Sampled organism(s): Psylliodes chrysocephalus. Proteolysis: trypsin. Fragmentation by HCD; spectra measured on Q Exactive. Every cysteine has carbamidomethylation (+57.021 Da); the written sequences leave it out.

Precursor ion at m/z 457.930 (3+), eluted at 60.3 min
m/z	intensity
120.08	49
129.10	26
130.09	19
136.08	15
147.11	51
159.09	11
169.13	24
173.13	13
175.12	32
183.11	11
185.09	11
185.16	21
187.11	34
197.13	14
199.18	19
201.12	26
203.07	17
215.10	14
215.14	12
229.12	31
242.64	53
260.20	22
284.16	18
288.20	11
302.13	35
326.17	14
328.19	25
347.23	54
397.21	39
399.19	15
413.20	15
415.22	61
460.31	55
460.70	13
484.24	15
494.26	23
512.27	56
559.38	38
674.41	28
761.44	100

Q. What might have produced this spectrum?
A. {"LDVSPVSDVISIK": "very high"}

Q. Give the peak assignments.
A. {"y1": 147.11, "y2": 260.20, "y3": 347.23, "y4": 460.31, "y5": 559.38, "y6": 674.41, "y7": 761.44, "b2": 229.12, "b3": 328.19, "b4": 415.22, "b5": 512.27, "y1-18": 129.10, "y1-17": 130.09, "b4-18": 397.21, "b5-18": 494.26, "a2": 201.12, "internal PV-28": 169.13, "internal SP": 185.09, "internal VS": 187.11, "internal PV": 197.13, "internal SD": 203.07, "internal DV": 215.10, "internal VSP": 284.16, "internal DVS": 302.13, "internal DVSP": 399.19}

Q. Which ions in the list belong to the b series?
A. b2, b3, b4 and b5.

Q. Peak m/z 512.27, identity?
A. m/z 512.27 corresponds to b5, i.e. the first 5 residues (LDVSP), charge 1+.

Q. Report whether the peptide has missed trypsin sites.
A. Zero missed sites.

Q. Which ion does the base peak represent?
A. m/z 761.44 is due to y7, that is, the last 7 residues (SDVISIK), charge 1+.